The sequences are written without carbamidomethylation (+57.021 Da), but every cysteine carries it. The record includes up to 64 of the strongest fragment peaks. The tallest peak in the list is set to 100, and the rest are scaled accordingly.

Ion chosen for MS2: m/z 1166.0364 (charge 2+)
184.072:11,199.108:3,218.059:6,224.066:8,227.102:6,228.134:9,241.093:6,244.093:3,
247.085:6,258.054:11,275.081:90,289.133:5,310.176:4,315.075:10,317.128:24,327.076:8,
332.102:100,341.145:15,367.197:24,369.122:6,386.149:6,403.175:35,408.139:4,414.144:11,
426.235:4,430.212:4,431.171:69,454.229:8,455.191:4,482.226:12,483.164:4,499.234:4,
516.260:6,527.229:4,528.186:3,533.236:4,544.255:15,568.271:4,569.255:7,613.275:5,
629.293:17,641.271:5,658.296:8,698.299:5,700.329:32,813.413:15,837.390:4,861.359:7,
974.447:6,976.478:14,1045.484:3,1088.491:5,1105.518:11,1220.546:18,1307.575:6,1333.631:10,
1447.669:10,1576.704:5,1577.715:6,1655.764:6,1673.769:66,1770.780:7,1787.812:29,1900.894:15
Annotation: b3 332.102, b2 275.081, b4 431.171, y14 1673.769, a4 403.175, y6 700.329, y15 1787.812, y3 367.197, internal CGV 317.128, y10 1220.546, y5 629.293, y7 813.413, internal NPE 341.145, b5 544.255, y16 1900.894, y8 976.478, y4 482.226, y9 1105.518, b2-NH3 258.054, b4-NH3 414.144, b3-NH3 315.075, y12 1447.669, y11 1333.631, internal IN 228.134, internal INPE 454.229, b6 658.296, internal PENID 569.255, y15-NH3 1770.780, internal PE 227.102, y13 iso1 1577.715, internal CG 218.059, y14-H2O 1655.764, a5 516.260, a2 247.085, b6-NH3 641.271, y9-NH3 1088.491, y13 1576.704, internal PENIDE 698.299, b5-NH3 527.229, y14(2+) 837.390, internal DEY 408.139, internal NPEN 455.191, internal CGVI 430.212, y2 310.176, internal PE-CO 199.108, internal EN 244.093
Proposed peptide: NCGVINPENIDEYIAFDGYK
Reliability: firm
Competing matches: none found
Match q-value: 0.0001; Protein's organism: Acetivibrio thermocellus; Neutral mass: 2330.058 Da; Order not fixed by the main ion series: N1-C2, Y19-K20

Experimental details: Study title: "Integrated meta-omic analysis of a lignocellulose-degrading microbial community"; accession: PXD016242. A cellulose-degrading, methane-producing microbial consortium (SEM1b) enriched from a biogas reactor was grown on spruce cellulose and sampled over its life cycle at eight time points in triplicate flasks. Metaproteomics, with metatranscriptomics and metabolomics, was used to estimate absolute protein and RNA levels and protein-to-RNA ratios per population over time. Sample conditions: organism: SEM1b microbial consortium (Ruminiclostridium thermocellum, Coprothermobacter proteolyticus, Methanothermobacter thermautotrophicus and others); material: cells from culture; medium: spruce cellulose medium; time: 23 h. Enzyme used for proteolysis: trypsin. Instrument: Q Exactive (fragmentation by HCD).